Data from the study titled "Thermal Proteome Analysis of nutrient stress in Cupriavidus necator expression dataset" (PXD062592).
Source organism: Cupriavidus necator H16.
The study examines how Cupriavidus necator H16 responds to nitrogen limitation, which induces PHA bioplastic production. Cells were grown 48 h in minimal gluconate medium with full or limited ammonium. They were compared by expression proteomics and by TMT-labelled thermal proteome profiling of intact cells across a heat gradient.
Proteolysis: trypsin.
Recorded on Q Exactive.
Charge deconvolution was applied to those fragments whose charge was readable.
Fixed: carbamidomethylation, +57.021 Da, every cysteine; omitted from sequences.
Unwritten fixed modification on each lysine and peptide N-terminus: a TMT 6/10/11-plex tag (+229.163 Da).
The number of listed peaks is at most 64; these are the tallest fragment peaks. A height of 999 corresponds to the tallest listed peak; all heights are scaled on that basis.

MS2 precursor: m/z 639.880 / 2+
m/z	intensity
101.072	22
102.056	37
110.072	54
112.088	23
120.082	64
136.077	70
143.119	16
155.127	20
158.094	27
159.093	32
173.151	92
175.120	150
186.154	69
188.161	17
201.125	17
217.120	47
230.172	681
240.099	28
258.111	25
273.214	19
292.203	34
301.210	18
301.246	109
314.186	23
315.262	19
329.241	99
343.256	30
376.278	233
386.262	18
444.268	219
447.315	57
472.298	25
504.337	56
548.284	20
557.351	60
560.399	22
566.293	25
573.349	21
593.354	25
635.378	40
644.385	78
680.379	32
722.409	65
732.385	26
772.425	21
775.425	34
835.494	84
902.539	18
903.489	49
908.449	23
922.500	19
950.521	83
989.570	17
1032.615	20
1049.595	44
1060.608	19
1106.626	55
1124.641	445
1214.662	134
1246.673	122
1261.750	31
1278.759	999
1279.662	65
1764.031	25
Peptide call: VDLSMQK [high, 99%]
PTMs: only the fixed ones
Monoisotopic mass: 1277.7419 Da
Explained intensity: 56%
Bond coverage: 6 of 6
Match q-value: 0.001
Protein match: Protein translocase subunit SecD (secD, Q0K731)
Peaks accounted for:
101.072	22	Q immonium
102.056	37	unassigned
110.072	54	unassigned
112.088	23	unassigned
120.082	64	unassigned
136.077	70	unassigned
143.119	16	unassigned
155.127	20	unassigned
158.094	27	unassigned
159.093	32	unassigned
173.151	92	unassigned
175.120	150	unassigned
186.154	69	unassigned
188.161	17	unassigned
201.125	17	unassigned
217.120	47	unassigned
230.172	681	cleaved tag
240.099	28	unassigned
258.111	25	unassigned
273.214	19	unassigned
292.203	34	unassigned
301.210	18	unassigned
301.246	109	a1
314.186	23	unassigned
315.262	19	unassigned
329.241	99	b1
343.256	30	unassigned
376.278	233	y1
386.262	18	unassigned
444.268	219	b2
447.315	57	unassigned
472.298	25	unassigned
504.337	56	y2
548.284	20	unassigned
557.351	60	b3
560.399	22	unassigned
566.293	25	unassigned
573.349	21	unassigned
593.354	25	unassigned
635.378	40	y3
644.385	78	b4
680.379	32	unassigned
722.409	65	y4
732.385	26	unassigned
772.425	21	unassigned
775.425	34	b5
835.494	84	y5
902.539	18	unassigned
903.489	49	b6
908.449	23	unassigned
922.500	19	unassigned
950.521	83	y6
989.570	17	unassigned
1032.615	20	unassigned
1049.595	44	unassigned
1060.608	19	unassigned
1106.626	55	unassigned
1124.641	445	unassigned
1214.662	134	unassigned
1246.673	122	unassigned
1261.750	31	unassigned
1278.759	999	precursor
1279.662	65	unassigned
1764.031	25	unassigned